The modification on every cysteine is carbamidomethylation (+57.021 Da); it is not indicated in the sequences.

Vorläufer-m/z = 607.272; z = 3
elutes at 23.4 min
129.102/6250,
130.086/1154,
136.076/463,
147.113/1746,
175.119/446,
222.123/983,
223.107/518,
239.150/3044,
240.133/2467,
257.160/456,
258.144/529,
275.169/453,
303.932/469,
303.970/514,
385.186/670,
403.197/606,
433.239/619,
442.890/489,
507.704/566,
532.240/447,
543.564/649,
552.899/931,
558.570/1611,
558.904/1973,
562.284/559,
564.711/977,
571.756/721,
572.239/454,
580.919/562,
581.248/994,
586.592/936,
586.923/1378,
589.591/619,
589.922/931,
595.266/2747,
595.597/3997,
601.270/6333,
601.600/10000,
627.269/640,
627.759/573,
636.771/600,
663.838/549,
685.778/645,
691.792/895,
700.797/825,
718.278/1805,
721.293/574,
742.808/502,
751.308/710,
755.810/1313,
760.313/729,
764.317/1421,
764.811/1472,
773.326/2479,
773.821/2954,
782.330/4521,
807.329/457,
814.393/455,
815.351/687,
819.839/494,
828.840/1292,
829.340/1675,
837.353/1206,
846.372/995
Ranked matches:
#1 QKYEETQAELEASQK plus a calcium ion in place of two protons (+37.947 Da), site not determined | 90%
From protein: Myosin-4 (Myh4, Q5SX39)
Protein's organism: Mus musculus
Neutral mass: 1818.794 Da
Annotated peaks: [(147.113, "y1"), (275.169, "y2"), (433.239, "y4"), (562.284, "y5"), (571.756, "y10^2"), (700.797, "y12^2"), (782.330, "y13^2"), (846.372, "y14^2"), (257.160, "b2"), (773.326, "b13^2"), (837.353, "b14^2"), (129.102, "y1-18"), (130.086, "y1-17"), (258.144, "y2-17"), (627.269, "y11-18^2"), (627.759, "y11-17^2"), (691.792, "y12-18^2"), (773.821, "y13-17^2"), (239.150, "b2-18"), (240.133, "b2-17"), (403.197, "b3-17"), (532.240, "b4-17"), (564.711, "b9-17^2"), (685.778, "b11-17^2"), (721.293, "b12-17^2"), (764.317, "b13-18^2"), (764.811, "b13-17^2"), (828.840, "b14-17^2"), (601.270, "precursor-18^3"), (601.600, "precursor-17^3"), (136.076, "Imm-Y"), (829.340, "b14-17^2 M+1")]

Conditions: Species sampled: Mus musculus. Protease used: trypsin. How were the spectra acquired? On Q Exactive HF, using HCD.